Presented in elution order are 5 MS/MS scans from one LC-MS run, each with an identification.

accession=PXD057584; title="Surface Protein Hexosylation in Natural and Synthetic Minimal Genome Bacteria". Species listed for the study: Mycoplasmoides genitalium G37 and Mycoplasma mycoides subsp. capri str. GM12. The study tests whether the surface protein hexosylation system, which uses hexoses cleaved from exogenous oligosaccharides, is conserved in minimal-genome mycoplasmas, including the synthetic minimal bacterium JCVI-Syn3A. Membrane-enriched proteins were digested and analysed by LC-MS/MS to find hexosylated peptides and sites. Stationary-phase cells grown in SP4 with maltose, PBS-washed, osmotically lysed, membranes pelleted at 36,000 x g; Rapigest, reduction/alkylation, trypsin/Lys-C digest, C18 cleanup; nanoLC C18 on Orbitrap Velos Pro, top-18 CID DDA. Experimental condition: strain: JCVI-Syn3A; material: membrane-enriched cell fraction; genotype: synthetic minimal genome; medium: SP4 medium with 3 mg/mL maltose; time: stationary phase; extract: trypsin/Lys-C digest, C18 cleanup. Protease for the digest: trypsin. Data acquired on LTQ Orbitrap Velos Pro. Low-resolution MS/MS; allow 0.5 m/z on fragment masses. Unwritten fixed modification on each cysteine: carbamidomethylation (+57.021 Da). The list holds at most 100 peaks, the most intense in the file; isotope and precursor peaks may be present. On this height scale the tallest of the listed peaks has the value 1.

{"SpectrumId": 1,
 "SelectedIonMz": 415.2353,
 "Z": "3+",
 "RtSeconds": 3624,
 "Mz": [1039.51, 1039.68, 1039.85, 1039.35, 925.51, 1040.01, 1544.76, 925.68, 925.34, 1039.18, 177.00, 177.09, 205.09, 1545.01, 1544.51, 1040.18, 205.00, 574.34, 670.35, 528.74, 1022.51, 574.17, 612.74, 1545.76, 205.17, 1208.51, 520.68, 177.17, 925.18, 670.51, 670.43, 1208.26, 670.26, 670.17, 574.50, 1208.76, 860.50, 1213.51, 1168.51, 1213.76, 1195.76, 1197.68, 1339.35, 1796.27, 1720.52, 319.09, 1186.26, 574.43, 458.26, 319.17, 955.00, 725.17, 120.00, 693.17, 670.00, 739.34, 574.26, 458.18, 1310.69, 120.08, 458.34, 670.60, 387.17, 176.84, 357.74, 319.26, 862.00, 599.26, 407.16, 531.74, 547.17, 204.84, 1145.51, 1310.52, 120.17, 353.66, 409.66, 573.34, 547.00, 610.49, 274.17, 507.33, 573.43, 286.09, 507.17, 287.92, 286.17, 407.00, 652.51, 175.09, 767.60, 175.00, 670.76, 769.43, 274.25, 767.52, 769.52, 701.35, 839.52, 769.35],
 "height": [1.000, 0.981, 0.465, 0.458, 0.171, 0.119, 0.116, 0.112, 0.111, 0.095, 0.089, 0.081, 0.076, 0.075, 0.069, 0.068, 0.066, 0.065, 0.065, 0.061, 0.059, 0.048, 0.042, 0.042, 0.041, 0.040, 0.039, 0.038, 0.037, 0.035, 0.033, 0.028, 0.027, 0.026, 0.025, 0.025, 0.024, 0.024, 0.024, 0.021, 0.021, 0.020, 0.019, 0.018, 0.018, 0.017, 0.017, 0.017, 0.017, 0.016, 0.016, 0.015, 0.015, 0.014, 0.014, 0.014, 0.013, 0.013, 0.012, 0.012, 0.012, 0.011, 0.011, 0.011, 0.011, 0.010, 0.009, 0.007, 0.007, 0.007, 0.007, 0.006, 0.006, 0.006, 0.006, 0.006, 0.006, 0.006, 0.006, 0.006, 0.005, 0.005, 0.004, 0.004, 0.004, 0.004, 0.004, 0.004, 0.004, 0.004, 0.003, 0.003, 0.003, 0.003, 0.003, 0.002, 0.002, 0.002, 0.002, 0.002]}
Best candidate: GFNVRPDAIVR
Probability: 95%
Modified residues: none; Precursor mass error: +0.6 ppm
Peak identities:
mz,ion
670.35,y6
925.51,y8
1039.51,y9
520.68,y9 2+
205.09,b2
574.34,b5
1022.51,y9-NH3
177.00,a2

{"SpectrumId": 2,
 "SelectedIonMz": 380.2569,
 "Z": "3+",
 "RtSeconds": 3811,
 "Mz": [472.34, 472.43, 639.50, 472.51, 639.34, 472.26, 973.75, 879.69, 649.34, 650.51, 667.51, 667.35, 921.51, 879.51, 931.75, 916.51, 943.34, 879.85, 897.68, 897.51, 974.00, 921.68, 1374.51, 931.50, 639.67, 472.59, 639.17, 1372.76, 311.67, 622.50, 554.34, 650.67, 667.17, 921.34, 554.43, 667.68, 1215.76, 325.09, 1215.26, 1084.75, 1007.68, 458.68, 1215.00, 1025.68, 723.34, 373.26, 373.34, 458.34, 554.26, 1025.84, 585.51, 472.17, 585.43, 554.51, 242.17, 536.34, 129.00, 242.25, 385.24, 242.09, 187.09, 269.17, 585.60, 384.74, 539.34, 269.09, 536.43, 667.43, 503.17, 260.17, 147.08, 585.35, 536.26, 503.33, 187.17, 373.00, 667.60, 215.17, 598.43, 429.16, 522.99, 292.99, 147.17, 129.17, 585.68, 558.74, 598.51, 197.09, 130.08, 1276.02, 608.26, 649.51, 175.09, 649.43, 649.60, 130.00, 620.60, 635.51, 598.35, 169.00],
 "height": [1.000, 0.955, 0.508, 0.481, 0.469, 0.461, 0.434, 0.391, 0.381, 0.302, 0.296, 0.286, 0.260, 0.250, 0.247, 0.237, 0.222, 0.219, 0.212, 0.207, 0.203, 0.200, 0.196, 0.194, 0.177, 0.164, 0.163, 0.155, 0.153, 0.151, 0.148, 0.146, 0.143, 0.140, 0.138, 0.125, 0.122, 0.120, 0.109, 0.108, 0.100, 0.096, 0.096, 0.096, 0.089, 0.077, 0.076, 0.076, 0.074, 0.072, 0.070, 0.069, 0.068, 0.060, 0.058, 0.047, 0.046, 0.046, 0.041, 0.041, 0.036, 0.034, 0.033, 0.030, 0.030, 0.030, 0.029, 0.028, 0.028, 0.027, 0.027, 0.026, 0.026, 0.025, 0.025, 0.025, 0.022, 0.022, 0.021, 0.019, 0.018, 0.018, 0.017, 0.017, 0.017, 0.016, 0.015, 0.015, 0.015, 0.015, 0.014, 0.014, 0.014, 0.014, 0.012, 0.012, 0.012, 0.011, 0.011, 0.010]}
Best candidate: LKPNTIVLLK
Probability: 99%
Modified residues: none; Precursor mass error: +0.3 ppm
Peak identities:
mz,ion
147.08,y1
260.17,y2
373.26,y3
187.17,y3 2+
472.34,y4
585.51,y5
897.68,y8
1025.68,y9
554.34,b5
667.51,b6
879.69,b8
536.34,b5-H2O

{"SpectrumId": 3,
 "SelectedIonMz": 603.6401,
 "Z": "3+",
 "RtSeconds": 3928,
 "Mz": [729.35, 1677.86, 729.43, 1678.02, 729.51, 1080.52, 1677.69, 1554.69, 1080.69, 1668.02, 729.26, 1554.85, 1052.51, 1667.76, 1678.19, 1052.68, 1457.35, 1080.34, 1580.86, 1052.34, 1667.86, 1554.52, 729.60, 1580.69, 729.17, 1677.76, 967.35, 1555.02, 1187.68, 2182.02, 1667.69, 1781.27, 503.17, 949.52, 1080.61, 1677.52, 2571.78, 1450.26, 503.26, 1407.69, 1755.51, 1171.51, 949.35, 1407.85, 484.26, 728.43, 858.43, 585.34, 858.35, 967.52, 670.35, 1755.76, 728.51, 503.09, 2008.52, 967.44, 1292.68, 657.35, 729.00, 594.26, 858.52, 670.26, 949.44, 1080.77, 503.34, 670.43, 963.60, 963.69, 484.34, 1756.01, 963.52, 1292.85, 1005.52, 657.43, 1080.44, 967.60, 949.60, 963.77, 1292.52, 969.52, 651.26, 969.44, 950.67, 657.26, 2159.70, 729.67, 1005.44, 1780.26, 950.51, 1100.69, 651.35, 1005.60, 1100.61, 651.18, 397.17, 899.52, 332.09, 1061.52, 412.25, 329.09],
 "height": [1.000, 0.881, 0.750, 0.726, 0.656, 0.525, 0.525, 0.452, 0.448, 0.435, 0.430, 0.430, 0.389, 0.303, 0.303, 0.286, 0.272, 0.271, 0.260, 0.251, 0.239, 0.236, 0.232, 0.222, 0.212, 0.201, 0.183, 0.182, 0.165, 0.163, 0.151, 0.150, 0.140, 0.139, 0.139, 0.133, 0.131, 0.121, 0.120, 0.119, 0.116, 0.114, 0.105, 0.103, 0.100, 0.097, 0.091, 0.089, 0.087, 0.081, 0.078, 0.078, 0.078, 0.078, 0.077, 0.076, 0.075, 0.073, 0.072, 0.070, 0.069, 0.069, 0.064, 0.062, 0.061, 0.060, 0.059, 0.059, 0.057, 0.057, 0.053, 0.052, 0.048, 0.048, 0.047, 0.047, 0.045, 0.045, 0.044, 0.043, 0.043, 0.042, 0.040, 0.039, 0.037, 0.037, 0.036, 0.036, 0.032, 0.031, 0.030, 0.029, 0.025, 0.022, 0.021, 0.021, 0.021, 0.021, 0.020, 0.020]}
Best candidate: MPMVLHGGSGIPQ(deam)EQVK
Probability: 85%
Other contenders: something else (confidence 15%)
Modified residues: deamidation on Q13; Precursor mass error: +1.3 ppm
Peak identities:
mz,ion
503.17,y4
729.35,y6
899.52,y8
1100.69,y11
1580.86,y15
1677.86,y16
412.25,b8 2+
967.35,b10
1080.52,b11
969.52,y9-NH3
949.52,b10-H2O
332.09,a3
484.26,b10 2+ or y14 3+

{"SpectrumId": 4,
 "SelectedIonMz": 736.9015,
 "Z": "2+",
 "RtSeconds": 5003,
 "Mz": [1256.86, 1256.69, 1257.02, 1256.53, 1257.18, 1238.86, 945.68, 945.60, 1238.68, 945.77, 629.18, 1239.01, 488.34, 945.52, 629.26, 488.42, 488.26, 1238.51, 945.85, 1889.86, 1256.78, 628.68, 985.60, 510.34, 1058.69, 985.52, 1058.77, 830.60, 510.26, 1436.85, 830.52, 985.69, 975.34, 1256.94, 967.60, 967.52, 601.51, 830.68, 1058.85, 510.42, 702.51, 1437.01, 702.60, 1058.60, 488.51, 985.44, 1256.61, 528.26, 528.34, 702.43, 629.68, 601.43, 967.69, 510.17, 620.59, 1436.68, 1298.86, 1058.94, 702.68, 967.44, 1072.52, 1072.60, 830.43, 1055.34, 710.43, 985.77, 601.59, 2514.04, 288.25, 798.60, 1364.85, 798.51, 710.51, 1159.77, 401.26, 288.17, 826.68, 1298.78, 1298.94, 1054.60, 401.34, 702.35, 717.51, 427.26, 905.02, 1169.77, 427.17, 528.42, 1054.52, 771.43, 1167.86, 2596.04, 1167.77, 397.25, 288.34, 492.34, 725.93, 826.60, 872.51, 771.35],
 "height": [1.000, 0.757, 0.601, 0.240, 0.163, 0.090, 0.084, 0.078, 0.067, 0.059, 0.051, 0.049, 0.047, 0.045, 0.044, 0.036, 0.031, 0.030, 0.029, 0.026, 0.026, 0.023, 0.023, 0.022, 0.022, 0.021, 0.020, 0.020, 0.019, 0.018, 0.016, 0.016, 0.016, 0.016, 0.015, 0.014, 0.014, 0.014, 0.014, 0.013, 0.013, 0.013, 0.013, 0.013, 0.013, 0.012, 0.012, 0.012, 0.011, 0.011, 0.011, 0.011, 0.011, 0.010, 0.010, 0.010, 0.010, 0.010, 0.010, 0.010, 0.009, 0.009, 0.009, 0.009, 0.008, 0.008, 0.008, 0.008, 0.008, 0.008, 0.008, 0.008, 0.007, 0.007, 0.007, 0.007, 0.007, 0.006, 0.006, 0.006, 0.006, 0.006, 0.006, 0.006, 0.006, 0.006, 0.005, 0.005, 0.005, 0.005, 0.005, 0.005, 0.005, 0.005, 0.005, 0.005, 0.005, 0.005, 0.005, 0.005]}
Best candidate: SEPTIDQTISILR
Probability: 99%
Modified residues: none; Precursor mass error: +0.2 ppm
Peak identities:
mz,ion
488.34,y4
830.60,y7
945.68,y8
1058.69,y9
1256.86,y11
629.18,y11 2+
985.60,b9
1238.86,y11-H2O
510.34,b5-H2O

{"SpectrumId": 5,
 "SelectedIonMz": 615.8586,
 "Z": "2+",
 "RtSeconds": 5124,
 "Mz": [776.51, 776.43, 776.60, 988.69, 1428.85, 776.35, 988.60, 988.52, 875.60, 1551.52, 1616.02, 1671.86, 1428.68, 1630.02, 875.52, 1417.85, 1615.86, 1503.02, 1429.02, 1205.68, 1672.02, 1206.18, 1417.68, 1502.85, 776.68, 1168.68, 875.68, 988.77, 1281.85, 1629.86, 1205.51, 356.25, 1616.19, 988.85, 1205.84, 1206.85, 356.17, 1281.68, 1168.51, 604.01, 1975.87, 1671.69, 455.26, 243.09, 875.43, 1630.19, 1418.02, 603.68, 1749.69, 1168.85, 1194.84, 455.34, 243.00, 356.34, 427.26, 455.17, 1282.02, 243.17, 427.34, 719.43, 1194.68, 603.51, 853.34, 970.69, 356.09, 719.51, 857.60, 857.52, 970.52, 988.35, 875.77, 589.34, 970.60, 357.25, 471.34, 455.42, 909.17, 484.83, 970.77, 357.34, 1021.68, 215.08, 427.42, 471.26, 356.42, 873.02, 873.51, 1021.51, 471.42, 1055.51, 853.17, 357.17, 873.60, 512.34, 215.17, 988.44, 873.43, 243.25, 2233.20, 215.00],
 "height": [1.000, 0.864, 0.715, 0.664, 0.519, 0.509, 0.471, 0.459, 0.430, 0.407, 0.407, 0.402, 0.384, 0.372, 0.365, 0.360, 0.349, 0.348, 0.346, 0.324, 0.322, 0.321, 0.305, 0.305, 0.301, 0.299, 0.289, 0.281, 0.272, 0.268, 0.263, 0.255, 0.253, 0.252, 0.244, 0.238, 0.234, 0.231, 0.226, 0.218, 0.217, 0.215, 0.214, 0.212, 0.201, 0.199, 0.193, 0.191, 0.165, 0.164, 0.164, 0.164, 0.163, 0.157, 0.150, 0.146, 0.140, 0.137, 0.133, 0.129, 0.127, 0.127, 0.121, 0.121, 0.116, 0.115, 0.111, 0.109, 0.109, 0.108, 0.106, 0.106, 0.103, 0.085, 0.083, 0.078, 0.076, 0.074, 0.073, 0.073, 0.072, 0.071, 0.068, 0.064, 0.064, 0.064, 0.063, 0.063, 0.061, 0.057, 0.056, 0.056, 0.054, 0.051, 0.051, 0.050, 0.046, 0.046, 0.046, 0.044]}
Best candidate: IELVGTFNPLK
Probability: 85%
Other contenders: something else (confidence 15%)
Modified residues: none; Precursor mass error: +0.5 ppm
Peak identities:
mz,ion
471.34,y4
719.43,y6
776.51,y7
875.60,y8
988.69,y9
243.09,b2
356.25,b3
455.26,b4
512.34,b5
970.69,y9-H2O
215.08,a2
427.26,a4
857.52,b8-NH3 or y8-H2O